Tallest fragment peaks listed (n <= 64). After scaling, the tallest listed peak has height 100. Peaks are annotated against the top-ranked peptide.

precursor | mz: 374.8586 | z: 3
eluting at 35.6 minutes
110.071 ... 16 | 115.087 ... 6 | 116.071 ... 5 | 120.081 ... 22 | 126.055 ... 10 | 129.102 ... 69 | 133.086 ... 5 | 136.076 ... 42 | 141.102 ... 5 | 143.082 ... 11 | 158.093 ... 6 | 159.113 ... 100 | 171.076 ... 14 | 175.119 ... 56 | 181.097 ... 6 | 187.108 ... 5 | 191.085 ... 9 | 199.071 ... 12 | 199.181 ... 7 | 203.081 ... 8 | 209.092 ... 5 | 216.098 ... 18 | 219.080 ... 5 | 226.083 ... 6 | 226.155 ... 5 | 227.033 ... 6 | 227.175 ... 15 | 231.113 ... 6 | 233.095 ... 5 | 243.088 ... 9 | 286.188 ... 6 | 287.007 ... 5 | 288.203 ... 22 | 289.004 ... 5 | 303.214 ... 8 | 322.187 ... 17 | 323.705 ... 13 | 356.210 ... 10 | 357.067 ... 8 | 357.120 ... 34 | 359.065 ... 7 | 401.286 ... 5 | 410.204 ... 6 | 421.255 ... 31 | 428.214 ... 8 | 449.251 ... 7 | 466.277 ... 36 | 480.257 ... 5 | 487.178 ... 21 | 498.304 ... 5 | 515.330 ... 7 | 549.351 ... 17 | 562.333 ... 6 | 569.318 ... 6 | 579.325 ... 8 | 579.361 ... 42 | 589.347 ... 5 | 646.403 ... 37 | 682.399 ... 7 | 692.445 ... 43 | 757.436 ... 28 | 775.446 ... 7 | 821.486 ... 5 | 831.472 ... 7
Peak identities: 120.081: imm(F), 158.093: y(1)-NH3, 175.119: y(1), 199.071: b(2)-H2O, 322.187: y(2), 323.705: y(5)++, 421.255: y(3), 549.351: y(4), 646.403: y(5), 757.436: y(6)-H2O, 775.446: y(6)
Best candidate: ESMEPKVFR (99%)
Formula: C49H79N13O15S
Calculated mass: 1121.5539 Da
Error: +0.0 ppm
Measured neutral mass: 1121.554 Da
Likely co-fragmented peptide: SVNELIYKR (3+), giving 187.108: b(2), 303.214: y(2), 466.277: y(3), 579.361: y(4), 692.445: y(5), 821.486: y(6)

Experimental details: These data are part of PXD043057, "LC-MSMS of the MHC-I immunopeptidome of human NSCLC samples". The sample was taken from Homo sapiens. Experimental condition: material: lung tumor tissue; clinical group: non-small cell lung carcinoma; extract: MHC class I immunoprecipitation (W6/32), eluted peptides. Enzyme: none (no digestion step). The data come from orbitrap.